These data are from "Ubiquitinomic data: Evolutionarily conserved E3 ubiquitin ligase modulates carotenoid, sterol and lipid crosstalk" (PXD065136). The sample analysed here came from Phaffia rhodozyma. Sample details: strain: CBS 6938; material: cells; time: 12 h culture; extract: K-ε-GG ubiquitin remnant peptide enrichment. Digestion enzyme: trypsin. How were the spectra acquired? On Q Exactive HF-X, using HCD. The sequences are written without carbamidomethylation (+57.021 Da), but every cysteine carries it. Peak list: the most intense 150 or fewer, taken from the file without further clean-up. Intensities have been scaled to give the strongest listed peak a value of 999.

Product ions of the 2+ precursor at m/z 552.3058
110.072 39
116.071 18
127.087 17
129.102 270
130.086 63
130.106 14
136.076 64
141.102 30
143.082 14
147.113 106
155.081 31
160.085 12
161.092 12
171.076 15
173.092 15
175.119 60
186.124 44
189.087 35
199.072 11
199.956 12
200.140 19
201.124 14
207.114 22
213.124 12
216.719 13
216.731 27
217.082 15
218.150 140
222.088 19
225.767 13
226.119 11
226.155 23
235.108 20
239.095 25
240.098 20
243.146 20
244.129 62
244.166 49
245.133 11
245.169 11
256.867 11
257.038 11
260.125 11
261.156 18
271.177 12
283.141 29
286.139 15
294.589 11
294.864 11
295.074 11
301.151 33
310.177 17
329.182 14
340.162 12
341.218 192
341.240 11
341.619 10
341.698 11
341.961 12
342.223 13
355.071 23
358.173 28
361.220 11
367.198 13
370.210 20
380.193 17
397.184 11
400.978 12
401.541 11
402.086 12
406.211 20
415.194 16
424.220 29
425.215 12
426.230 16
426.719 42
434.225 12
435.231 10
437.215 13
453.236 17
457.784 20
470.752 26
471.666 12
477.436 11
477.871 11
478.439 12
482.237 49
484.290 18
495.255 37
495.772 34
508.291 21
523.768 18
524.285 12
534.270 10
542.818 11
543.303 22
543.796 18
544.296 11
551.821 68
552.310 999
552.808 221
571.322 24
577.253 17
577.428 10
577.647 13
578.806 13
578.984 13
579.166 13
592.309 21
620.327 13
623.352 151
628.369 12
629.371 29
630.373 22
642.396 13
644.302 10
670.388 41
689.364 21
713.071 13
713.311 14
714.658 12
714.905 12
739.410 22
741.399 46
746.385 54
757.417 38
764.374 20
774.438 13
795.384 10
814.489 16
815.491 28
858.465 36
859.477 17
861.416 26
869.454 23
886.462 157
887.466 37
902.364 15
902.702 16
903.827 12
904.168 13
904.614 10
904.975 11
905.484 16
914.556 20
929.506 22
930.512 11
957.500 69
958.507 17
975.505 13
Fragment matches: 147.113 -> y(1) | 218.150 -> y(2) | 434.225 -> y(4) | 620.327 -> y(6) | 484.290 -> b(4) | 571.322 -> b(5) | 670.388 -> b(6) | 757.417 -> b(7) | 886.462 -> b(8) | 957.500 -> b(9) | 129.102 -> y(1)-H2O | 130.086 -> y(1)-NH3 | 200.140 -> y(2)-H2O | 201.124 -> y(2)-NH3 | 329.182 -> y(3)-H2O | 739.410 -> b(7)-H2O | 370.210 -> b(7)-H2O++ | 642.396 -> a(6) | 858.465 -> a(8) | 929.506 -> a(9) | 543.303 -> p-H2O++ | 543.796 -> p-NH3++ | 552.310 -> p++ | 130.106 -> y(1)-H2O iso1 | 544.296 -> p-NH3++ iso1 | 552.808 -> p++ iso1 | 887.466 -> b(8) iso1 | 930.512 -> a(9) iso1 | 958.507 -> b(9) iso1
Proposed sequence: RVVESVSEAK
Certainty: firm
Modified residues: none
Molecular formula: C46H82N14O17
Monoisotopic mass: 1102.5982 Da
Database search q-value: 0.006
Protein match: C-1-tetrahydrofolate synthase, cytoplasmic (A0A0F7SN47)
Residues: 132-141
Precursor neutral mass: 1102.597 Da